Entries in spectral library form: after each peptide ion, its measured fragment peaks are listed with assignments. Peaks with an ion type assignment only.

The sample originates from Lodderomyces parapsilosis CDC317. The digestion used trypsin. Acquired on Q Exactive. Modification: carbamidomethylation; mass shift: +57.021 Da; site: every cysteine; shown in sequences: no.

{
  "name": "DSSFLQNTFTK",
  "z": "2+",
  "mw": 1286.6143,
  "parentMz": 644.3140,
  "Mz": [120.081,129.102,130.086,147.113,175.071,185.056,203.066,207.113,230.150,233.165,235.108,242.150,243.109,248.160,261.159,272.087,290.098,304.129,322.139,395.228,409.172,419.156,426.236,437.166,478.268,496.277,499.769,522.257,534.278,550.251,593.291,610.319,720.367,721.352,738.377,833.451,834.436,851.461,981.507,998.529,1085.561],
  "relInt": [35,29,4,11,20,17,12,26,3,9,14,7,4,14,4,59,12,3,3,13,5,21,7,8,3,15,3,3,5,6,5,38,13,25,80,4,8,100,4,38,23],
  "ion": ["imm(F)","y1-18","y1-17","y1","a2","b2-18","b2","internal-SF-28","y2-18","internal-FL-28","internal-SF","internal-LQ","internal-QN","y2","internal-FL","b3-18","b3","internal-SSF-18","internal-SSF","y3","a4","b4-18","y7^2","b4","y4-18","y4","y8^2","a5","y9-18^2","b5","y5-17","y5","y6-18","y6-17","y6","y7-18","y7-17","y7","y8-17","y8","y9"]
}
P(correct): 0.99